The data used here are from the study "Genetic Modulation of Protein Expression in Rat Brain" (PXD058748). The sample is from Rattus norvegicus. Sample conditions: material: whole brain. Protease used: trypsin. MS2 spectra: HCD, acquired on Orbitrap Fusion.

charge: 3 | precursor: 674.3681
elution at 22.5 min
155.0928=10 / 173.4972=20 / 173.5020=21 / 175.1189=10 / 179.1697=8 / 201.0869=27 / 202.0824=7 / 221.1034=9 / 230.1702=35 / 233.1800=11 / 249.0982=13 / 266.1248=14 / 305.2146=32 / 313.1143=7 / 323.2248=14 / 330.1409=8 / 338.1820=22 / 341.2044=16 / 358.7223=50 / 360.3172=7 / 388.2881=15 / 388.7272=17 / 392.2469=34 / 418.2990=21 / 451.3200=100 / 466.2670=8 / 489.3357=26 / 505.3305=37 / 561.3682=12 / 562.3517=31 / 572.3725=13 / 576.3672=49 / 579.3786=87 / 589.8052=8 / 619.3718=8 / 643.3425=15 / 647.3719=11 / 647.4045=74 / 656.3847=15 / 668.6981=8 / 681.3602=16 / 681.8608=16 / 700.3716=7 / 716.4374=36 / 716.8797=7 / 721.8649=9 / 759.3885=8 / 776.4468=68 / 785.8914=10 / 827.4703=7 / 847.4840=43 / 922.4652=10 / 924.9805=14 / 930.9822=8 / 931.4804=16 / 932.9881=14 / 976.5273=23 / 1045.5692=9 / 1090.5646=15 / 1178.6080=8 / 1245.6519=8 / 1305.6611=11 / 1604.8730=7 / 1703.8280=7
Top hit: (tmtpro)-SLAAEAENSQHQK(tmtpro) 0.99
PTMs: a TMTpro tag on the N-terminus and a TMTpro tag on K13
Calculated mass: 2020.0835 Da
Precursor mass error: -0.5 ppm
Backbone bonds with an ion: 11 of 12
Source protein: Protein 4.1 (Epb41, A6ISR5)
Residues the ladder does not order: S9-Q10
Peak assignments: 201.09 is int. AE; 202.08 is int. NS; 266.12 is int. QH; 305.21 is whole tag; 330.14 is int. NSQ; 358.72 is y3^2+; 392.25 is b1; 451.32 is y1; 466.27 is y5^2+; 505.33 is b2; 561.37 is y2-H2O; 562.35 is y2-NH3; 576.37 is b3; 579.38 is y2; 647.40 is b4; 668.70 is parent-NH3^3+; 716.44 is y3; 721.86 is b11^2+; 776.45 is b5; 785.89 is b12^2+; 827.47 is y4-NH3; 847.48 is b6; 976.53 is b7; 1045.57 is y6; 1090.56 is b8; 1245.65 is y8; 1305.66 is b10